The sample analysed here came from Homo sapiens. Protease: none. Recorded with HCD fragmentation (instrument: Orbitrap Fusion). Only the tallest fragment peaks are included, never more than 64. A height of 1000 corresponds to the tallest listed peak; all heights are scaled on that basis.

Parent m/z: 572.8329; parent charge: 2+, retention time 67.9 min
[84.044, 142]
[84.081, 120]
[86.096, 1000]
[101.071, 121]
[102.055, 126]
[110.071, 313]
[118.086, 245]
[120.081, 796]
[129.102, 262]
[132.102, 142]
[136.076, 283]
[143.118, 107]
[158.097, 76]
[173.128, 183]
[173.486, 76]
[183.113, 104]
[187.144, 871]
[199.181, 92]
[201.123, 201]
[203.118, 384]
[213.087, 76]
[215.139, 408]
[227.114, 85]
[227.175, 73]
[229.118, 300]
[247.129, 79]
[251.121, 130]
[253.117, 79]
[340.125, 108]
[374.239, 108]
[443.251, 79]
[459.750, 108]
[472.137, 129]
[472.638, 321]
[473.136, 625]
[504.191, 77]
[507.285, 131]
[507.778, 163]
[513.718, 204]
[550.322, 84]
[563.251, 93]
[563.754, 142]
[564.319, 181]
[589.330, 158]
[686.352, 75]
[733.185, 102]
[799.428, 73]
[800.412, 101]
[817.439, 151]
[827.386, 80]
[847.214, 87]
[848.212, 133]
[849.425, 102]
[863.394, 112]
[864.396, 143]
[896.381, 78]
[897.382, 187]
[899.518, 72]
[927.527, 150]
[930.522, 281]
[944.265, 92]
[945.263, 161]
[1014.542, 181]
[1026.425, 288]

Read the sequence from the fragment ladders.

Precursor record: m/z 572.8329 | charge 2+ | neutral mass 1143.651 Da.

y series | from C-terminus | start H2O + H+ (19.018):
y1 132.102: +113.084 = L/I
y3 374.239: +242.137 = a mass that would fit E + L/I, or K + N
y5 589.330: +215.091 = a mass that would fit N + T, or Q + S
y7 817.439: +228.109 = a mass that would fit D + L/I, or E + V, or M + P
y8 930.522: +113.083 = L/I
Remaining mass between the last y ion and MH+: 214.14 = a mass that would fit L/I + T

b-ion series, N-terminus onward, starting at 1.007 (a proton):
b2 215.139: +214.132 = a mass that would fit L/I + T
b4 443.251: +228.112 = a mass that would fit D + L/I, or E + V, or M + P
b? 899.518: +456.267 = a stretch that the mass alone does not identify
The whole peptide (MH+ - H2O) lies 227.13 above the last b ion, matching a mass that would fit A + R, or L/I + N, or Q + V

b 443.251 plus y 817.439 differs from the neutral mass plus two protons by 115.02 = D
b 443.251 plus y 589.330 differs from the neutral mass plus two protons by 113.08 = L/I
b 899.518 plus y 374.239 differs from the neutral mass plus two protons by 128.09 = K
b 899.518 plus y 132.102 differs from the neutral mass plus two protons by 114.05 = N

Result: [gap 214.132]LDL[gap 215.091]KNL, incomplete where a mass is shown. Leu and Ile weigh the same, so both are written L.

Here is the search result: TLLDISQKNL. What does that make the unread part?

214.132 Da is TL, whose residues add up to 214.132.
215.091 Da is SQ, whose residues add up to 215.091.
The whole peptide comes to 1143.650 Da, against 1143.651 measured.

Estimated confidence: 0.99
Marked peaks: Imm-Q-NH3 (84.044) | Imm-K-NH3 (84.081) | Imm-L/I (86.096) | Imm-Q (101.071) | y1 (132.102) | a2 (187.144) | b2 (215.139) | y2-NH3 (229.118) | y3 (374.239) | b4 (443.251) | b9++ (507.285) | precursor-NH3++ (564.319) | y5 (589.330) | y7-H2O (799.428) | y7-NH3 (800.412) | y7 (817.439) | b8 (899.518) | y8 (930.522)